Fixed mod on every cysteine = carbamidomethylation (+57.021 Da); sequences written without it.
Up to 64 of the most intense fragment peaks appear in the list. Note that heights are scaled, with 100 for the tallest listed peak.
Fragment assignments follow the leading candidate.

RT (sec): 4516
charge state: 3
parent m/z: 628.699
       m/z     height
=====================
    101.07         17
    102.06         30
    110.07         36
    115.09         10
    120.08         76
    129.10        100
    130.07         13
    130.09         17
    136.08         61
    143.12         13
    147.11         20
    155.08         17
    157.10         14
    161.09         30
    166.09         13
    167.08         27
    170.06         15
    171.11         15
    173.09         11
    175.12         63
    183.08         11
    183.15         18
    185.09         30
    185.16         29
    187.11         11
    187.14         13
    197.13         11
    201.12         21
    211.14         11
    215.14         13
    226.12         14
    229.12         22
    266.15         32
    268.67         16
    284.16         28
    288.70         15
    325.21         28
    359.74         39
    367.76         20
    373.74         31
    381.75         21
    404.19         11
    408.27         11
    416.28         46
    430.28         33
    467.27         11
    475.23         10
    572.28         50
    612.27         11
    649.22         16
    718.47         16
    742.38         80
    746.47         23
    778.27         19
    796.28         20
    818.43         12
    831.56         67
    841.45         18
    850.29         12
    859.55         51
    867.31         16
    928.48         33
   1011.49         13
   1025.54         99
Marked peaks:
mz,ion
175.12,y1
226.12,int. GPA
266.15,int. PSV-H2O
268.67,b5^2
284.16,int. PSV
373.74,b7^2
404.19,y4
430.28,b8^2
475.23,y5
572.28,y6
612.27,y7-NH3
718.47,a7
742.38,y8
746.47,b7
831.56,a8
841.45,y9
859.55,b8
928.48,y10
1025.54,y11
Proposed sequence: RGKPPPLLPSVLGPAGGDR
Match confidence: 99%
Modified residues: none | Formula: C84H142N26O23 | Bonds covered: 10 of 18 | Protein match: Ribonucleoprotein PTB-binding 1 (RAVER1, Q8IY67) | Order not fixed by the main ion series: R1-P5, P6-L7, L12-G13, G16-D18

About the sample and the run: The sample originates from Homo sapiens. The study maps proteome changes in primary human peripheral blood mononuclear cells upon inflammatory stimulation and subsequent dexamethasone treatment. This dataset holds the nuclear protein fraction of untreated control cells from three donors, each split into four fractions and measured twice. Experimental condition: material: peripheral blood mononuclear cells; treatment: untreated control; extract: nuclear proteins; method: Q Exactive LC-MS/MS. The protein sample was treated with trypsin for digestion. Frag. method: HCD.